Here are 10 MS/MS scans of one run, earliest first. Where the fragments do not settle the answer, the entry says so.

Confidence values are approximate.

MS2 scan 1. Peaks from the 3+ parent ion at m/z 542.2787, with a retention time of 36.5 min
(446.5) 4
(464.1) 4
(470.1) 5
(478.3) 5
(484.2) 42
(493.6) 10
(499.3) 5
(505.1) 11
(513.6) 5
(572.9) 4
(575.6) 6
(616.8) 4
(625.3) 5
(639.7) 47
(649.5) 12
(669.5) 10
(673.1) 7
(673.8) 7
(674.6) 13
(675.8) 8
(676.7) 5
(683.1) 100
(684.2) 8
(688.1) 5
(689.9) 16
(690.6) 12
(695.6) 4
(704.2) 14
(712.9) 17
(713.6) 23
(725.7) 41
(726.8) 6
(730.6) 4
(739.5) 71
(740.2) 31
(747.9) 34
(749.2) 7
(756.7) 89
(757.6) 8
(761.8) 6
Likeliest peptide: ISQC[Carbamidomethyl]NRTRKSFVE
Assignment confidence: 90%
Chemical formula: C67H113N23O22S
Error: -0.5 ppm
Protein match: Uncharacterized protein C458.02c (SPAC458.02c, Q9P3W6)
Annotated peaks: 493.6 b12(3+), 689.9 b11(2+), 712.9 y11(2+), 739.5 b12(2+), 756.7 y12(2+)

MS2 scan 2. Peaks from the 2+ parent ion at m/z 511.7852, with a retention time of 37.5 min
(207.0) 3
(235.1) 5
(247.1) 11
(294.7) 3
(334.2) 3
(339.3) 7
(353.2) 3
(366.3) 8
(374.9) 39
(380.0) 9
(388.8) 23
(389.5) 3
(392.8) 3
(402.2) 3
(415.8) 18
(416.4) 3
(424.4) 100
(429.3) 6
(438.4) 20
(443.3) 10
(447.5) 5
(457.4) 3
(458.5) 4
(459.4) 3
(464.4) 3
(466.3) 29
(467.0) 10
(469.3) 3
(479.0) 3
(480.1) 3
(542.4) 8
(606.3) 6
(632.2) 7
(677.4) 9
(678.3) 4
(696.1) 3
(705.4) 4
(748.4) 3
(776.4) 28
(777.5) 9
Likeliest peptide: RTGKYAVVE
Assignment confidence: 80%
Alternatives: something else, 20%
Annotated peaks: 247.1 y2, 388.8 b7(2+), 438.4 b8(2+), 443.3 b4, 606.3 b5, 677.4 b6, 678.3 b6 iso1, 776.4 b7, 777.5 b7 iso1

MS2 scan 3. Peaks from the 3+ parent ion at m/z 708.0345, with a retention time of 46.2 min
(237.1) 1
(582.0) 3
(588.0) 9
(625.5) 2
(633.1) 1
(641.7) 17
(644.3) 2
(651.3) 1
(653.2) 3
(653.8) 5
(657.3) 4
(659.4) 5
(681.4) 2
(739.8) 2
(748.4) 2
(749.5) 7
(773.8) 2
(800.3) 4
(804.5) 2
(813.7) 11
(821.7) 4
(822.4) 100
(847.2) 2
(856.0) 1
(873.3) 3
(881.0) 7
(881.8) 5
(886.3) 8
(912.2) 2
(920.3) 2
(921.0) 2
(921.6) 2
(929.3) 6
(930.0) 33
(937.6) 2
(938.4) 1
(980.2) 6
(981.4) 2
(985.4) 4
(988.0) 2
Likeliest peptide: YTSKPLAANRQRSTADLTE
Assignment confidence: 99%
Chemical formula: C89H148N28O32
Error: +0.1 ppm
Protein match: Uncharacterized serine-rich protein C18E5.07 (SPBC18E5.07, O94497)
Annotated peaks: 588.0 b16(3+), 822.4 y15(2+), 881.0 b16(2+), 886.3 y16(2+), 937.6 b17(2+), 980.2 y18(2+)

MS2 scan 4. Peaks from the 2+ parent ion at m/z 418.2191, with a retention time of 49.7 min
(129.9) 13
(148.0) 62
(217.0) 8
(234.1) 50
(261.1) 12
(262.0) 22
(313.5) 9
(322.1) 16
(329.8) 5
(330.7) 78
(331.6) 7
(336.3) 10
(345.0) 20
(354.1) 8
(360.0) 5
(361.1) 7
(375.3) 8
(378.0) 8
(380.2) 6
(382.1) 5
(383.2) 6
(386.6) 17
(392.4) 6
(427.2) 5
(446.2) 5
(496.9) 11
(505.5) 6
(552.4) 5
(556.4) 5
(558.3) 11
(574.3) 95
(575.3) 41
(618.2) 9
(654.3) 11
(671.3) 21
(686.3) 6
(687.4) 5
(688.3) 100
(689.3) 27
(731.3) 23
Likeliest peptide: NFKNALE
Assignment confidence: 95%
Chemical formula: C37H58N10O12
Error: +0.1 ppm
Protein match: Heat shock protein 70 homolog lhs1 (SPAC1F5.06, Q10061)
Annotated peaks: 129.9 y1-18, 148.0 y1, 234.1 a2, 261.1 y2, 262.0 b2, 361.1 y6(2+), 446.2 y4, 556.4 y5-18, 558.3 b5-17, 574.3 y5, 671.3 b6-17, 688.3 b6, 689.3 b6 iso1

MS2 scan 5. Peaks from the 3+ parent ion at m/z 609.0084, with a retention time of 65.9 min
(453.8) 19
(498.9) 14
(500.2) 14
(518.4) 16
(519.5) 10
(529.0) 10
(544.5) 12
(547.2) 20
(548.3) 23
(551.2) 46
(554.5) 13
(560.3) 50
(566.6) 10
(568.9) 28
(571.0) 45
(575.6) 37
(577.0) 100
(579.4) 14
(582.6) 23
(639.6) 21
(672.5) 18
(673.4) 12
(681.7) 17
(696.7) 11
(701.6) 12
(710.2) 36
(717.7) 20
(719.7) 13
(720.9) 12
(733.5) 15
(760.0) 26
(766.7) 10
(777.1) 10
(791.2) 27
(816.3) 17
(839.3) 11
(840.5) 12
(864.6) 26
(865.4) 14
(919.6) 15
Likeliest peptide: unknown

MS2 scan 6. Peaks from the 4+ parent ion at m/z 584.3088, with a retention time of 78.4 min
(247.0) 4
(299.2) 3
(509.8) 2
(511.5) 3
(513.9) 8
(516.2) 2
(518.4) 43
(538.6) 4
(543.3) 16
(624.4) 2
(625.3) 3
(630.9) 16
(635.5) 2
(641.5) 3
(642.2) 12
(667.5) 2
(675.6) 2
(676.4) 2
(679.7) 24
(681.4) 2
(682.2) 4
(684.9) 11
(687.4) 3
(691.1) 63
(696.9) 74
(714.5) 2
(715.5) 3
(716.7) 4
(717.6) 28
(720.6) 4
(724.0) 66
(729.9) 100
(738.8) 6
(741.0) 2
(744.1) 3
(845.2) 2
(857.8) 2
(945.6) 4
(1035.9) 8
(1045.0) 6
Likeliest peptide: no reliable match

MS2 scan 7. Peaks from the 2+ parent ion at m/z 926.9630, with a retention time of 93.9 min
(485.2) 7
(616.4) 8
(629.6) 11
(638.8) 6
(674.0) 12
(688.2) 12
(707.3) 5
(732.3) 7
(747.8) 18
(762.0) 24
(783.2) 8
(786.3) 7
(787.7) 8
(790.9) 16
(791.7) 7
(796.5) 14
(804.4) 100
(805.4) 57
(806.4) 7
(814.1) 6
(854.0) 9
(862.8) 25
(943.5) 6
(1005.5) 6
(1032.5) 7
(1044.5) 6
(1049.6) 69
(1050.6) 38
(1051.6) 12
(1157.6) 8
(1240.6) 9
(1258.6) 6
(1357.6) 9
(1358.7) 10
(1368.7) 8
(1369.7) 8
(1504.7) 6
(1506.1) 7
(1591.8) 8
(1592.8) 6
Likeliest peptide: [Acetyl]-SQARGFDRTITVFSPE
Assignment confidence: 90%
Chemical formula: C81H125N23O27
Error: -0.0 ppm
Protein match: Probable proteasome subunit alpha type-1 (SPBC646.16, O94517)
Annotated peaks: 485.2 b4, 688.2 b12(2+), 786.3 b7-18, 804.4 b7, 805.4 b7 iso1, 862.8 y15(2+), 943.5 b8-17, 1032.5 y9-17, 1044.5 b9-17, 1049.6 y9, 1050.6 y9 iso1, 1157.6 b10-17, 1258.6 b11-17, 1357.6 b12-17, 1368.7 y12, 1369.7 y12 iso1, 1504.7 b13-17, 1591.8 b14-17, 1592.8 b14-17 iso1

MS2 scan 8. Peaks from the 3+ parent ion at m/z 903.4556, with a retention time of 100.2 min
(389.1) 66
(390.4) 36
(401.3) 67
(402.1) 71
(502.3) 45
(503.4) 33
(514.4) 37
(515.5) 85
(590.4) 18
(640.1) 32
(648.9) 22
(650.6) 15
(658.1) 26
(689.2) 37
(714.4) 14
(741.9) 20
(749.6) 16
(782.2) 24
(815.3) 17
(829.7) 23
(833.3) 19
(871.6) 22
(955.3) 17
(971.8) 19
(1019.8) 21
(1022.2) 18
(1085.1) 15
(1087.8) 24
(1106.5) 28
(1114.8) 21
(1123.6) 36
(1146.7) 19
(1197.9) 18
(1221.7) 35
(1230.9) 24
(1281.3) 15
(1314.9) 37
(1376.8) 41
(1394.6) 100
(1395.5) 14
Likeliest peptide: TVLATKGTGVVTSVPSDSPDDFATLTE
Assignment confidence: 90%
Chemical formula: C117H190N28O45
Error: +0.4 ppm
Protein match: Putative leucine--tRNA ligase, cytoplasmic (lrs1, Q10490)
Annotated peaks: 514.4 b11(2+), 648.9 b14-18(2+), 658.1 b14(2+), 829.7 b9, 1114.8 b23-18(2+), 1123.6 b23(2+), 1197.9 b13-18 or y24(2+), 1221.7 b25-18(2+), 1230.9 b25(2+), 1281.3 b26(2+), 1314.9 b14, 1394.6 y13, 1395.5 y13 iso1

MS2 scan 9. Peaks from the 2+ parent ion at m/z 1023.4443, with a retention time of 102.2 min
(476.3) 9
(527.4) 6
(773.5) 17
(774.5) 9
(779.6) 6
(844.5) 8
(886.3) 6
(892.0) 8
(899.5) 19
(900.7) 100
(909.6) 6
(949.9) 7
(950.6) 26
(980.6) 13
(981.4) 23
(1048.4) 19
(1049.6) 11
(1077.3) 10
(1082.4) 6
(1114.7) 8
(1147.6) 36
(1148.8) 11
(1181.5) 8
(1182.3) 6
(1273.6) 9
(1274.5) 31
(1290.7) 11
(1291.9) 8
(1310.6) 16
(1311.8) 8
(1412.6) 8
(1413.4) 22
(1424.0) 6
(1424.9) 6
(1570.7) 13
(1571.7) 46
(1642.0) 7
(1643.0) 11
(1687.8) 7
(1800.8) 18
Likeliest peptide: GPSYAPYYVDC[Carbamidomethyl]PSDNIVE
Assignment confidence: 90%
Chemical formula: C91H128N20O32S
Error: +0.8 ppm
Protein match: Lysophospholipase 1 (plb1, P78854)
Annotated peaks: 476.3 b5, 773.5 y7, 774.5 y7 iso1, 899.5 b8, 980.6 b9-18, 1048.4 y9, 1147.6 y10, 1148.8 y10 iso1, 1273.6 b11, 1310.6 y11, 1311.8 y11 iso1, 1570.7 y13, 1642.0 y14

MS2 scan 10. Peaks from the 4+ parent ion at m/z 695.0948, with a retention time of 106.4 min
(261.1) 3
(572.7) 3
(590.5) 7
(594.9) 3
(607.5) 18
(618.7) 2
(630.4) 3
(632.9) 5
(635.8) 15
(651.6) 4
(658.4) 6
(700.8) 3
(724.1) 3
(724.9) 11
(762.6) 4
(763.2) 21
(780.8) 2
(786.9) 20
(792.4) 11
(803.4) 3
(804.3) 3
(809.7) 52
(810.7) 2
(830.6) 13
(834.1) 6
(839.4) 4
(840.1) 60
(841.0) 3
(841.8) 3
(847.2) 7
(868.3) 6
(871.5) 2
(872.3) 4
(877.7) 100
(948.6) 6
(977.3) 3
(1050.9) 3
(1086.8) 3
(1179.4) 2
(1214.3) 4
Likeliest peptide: DAKKYTDAINGLLNHQIGFADAC[Carbamidomethyl]IE
Assignment confidence: 90%
Chemical formula: C121H189N33O40S
Error: +0.4 ppm
Protein match: Protein hob1 (hob1, O74352)
Annotated peaks: 261.1 y2, 607.5 y5, 792.4 y14-17(2+) or y14-18(2+), 804.3 b7-18, 840.1 b23(3+), 877.7 b24(3+), 948.6 b17(2+), 1179.4 b22(2+)

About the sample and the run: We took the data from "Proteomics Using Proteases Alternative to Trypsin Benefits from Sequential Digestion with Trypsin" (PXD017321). The sample under study is from Schizosaccharomyces pombe OY26. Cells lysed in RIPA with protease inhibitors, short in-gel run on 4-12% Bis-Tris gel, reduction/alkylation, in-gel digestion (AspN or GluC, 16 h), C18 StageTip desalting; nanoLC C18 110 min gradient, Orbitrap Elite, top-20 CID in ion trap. The peptides result from digestion with Glu-C. Run on LTQ Orbitrap Elite, fragmented with CID. Fragment m/z values are accurate only to about 0.5.